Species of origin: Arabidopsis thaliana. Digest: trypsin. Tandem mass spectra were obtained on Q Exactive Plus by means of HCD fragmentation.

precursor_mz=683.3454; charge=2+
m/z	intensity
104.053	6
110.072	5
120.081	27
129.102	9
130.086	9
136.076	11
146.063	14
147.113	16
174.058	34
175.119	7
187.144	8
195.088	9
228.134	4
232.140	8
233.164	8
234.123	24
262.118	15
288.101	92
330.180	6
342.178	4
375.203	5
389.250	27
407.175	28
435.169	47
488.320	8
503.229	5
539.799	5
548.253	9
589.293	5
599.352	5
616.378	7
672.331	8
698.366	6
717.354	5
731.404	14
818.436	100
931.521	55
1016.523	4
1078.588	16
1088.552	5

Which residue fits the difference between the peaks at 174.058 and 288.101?
Gap 114.043: asparagine (N), residue mass 114.043.

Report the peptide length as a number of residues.
Residue count: 10.

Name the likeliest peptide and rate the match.
[+42.0106]-MNFISDQVK[+114.0429]K (firm)

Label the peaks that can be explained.
mz,ion
147.113,y1
389.250,y2
488.320,y3
616.378,y4
731.404,y5
818.436,y6
931.521,y7
1078.588,y8
539.799,y8^2
174.058,b1
288.101,b2
435.169,b3
548.253,b4
129.102,y1-H2O
130.086,y1-NH3
599.352,y4-NH3
146.063,a1
407.175,a3
228.134,QV internal
234.123,NF-CO internal
262.118,NF internal
375.203,NFI internal
104.053,immonium M
120.081,immonium F

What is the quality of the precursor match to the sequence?
Referenced to the computed m/z of 683.3452, the error is +0.3 ppm.